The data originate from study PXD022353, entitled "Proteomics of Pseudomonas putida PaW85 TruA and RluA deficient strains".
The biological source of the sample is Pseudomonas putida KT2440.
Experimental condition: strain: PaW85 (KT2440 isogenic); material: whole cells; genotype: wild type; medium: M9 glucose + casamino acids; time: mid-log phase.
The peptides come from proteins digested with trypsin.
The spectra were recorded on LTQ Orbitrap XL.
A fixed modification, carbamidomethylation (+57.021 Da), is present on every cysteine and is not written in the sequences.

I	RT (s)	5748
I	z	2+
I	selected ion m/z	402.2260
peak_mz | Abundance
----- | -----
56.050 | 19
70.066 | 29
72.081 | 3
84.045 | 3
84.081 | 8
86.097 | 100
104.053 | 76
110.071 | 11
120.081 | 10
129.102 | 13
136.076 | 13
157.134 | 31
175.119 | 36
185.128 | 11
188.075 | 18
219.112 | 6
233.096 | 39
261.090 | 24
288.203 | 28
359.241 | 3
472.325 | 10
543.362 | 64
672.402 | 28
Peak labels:
| m/z | ion |
|---|---|
| 175.119 | y1 +R |
| 288.203 | y2 +L |
| 359.241 | y3 +A |
| 472.325 | y4 +L |
| 543.362 | y5 +A |
| 672.402 | y6 +E |
| 261.090 | b2 +ME |
| 233.096 | a2 |
| 157.134 | int(AL-CO) |
| 185.128 | int(AL) |
| 84.045 | immonium E-H2O |
| 86.097 | immonium L/I |
| 104.053 | immonium M |
Sequence: MEALALR
How sure: very high
Mods: none | Formula: C34H62N10O10S | Calculated monoisotopic mass: 802.4371 Da | Precursor mass error: +0.4 ppm | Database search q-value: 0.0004 | From protein: NADP-dependent 3-hydroxy acid dehydrogenase YdfG (PP_2989, Q88IL0) | Position in protein: 41-47 | Observed mass: 802.437 Da | Residues whose order the peaks leave open: none